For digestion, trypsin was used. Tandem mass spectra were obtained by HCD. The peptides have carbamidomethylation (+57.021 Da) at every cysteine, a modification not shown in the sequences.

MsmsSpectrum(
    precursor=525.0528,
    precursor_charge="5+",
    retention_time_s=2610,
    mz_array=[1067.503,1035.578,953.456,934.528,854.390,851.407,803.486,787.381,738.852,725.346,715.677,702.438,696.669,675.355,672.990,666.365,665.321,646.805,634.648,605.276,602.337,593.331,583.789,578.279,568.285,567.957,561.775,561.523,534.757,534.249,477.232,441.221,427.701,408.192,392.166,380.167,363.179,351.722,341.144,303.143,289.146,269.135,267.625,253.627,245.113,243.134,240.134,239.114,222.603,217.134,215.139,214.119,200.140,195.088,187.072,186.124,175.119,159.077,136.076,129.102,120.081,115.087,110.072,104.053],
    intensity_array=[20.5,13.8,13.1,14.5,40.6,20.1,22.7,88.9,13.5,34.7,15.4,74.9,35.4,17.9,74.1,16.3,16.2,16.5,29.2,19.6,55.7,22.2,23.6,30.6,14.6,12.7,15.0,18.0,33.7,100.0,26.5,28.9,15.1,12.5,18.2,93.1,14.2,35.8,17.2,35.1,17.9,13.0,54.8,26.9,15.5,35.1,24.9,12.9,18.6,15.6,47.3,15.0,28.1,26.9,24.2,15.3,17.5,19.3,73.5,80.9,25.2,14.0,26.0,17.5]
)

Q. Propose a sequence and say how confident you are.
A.
  GHGQPGADAEKPFYVNVEFHHER (99%)

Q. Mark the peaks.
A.
  175.12 y1
  441.22 y3
  578.28 y4
  725.35 y5
  363.18 y5^2
  854.39 y6
  427.70 y6^2
  953.46 y7
  477.23 y7^2
  1067.50 y8
  583.79 y9^2
  665.32 y10^2
  738.85 y11^2
  787.38 y12^2
  567.96 y13^3
  634.65 y15^3
  672.99 y16^3
  696.67 y17^3
  715.68 y18^3
  195.09 b2
  380.17 b4
  239.11 b5^2
  267.63 b6^2
  605.28 b7
  303.14 b7^2
  646.81 b13^2
  159.08 internal AD-CO
  186.12 internal VN-CO
  187.07 internal AD
  214.12 internal VN
  341.14 internal PGAD
  408.19 internal PFY
  110.07 immonium H
  120.08 immonium F
  136.08 immonium Y

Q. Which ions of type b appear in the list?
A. b2, b4, b5, b6, b7 and b13.

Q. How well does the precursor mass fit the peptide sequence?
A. theoretical_mz=525.0514; error=+2.6 ppm.